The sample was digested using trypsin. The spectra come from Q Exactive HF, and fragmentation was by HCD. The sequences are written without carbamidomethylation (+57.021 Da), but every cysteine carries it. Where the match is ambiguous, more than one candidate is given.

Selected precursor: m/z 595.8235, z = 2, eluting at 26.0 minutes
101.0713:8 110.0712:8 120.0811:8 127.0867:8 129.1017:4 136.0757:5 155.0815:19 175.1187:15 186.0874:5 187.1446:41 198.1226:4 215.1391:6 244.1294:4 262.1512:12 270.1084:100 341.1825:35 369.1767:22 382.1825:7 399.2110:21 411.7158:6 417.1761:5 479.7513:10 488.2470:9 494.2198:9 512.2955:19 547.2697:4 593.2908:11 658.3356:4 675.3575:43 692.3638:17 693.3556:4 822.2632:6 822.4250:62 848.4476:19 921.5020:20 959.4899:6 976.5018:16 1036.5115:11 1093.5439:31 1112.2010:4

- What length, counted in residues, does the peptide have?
  11 residues.

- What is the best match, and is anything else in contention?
  TIQGVVVMMGR
How sure: 99%

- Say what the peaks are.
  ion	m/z
imm. Q	101.0713
y1	175.1187
a2	187.1446
b2	215.1391
y4	494.2198
y5	593.2908
y6	692.3638
y8	848.4476
b9	959.4899
y9	976.5018